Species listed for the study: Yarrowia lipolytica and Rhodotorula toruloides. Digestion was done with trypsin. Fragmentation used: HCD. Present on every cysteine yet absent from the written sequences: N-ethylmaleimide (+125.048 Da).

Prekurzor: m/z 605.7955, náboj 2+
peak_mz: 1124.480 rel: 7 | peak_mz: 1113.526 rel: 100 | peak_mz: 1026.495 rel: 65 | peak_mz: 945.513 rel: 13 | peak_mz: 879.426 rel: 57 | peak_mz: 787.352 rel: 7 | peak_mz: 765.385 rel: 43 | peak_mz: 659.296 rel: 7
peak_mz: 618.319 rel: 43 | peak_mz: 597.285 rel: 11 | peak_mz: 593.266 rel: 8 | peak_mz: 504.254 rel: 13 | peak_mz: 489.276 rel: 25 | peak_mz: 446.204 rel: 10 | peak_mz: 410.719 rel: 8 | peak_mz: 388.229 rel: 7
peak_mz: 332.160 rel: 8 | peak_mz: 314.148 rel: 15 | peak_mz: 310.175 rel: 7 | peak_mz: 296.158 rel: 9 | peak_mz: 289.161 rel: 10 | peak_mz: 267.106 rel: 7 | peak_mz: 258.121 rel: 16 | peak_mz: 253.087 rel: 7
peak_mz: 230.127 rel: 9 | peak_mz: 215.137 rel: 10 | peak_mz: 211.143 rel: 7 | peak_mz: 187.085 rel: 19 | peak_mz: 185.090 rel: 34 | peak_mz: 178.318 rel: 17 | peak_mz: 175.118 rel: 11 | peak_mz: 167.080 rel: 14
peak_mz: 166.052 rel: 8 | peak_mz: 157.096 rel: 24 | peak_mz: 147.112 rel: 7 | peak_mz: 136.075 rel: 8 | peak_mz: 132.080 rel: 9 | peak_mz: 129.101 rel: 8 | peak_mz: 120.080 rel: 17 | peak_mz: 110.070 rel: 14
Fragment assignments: 175.12 -> y1 | 289.16 -> y2 | 388.23 -> y3 | 489.28 -> y4 | 618.32 -> y5 | 765.39 -> y6 | 879.43 -> y7 | 1026.50 -> y8 | 1113.53 -> y9 | 185.09 -> b2 | 332.16 -> b3 | 446.20 -> b4 | 593.27 -> b5 | 167.08 -> b2-H2O | 314.15 -> b3-H2O | 157.10 -> a2 | 597.29 -> prec-NH3(2+) | 120.08 -> imm(F)
Best hit: PSFNFETVNR
P(correct): 99%
Formula: C54H79N15O17 | Calculated monoisotopic mass: 1209.5778 Da | Error: -1.1 ppm | Matched intensity: 70% | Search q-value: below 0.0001 | Order not shown by the fragments: none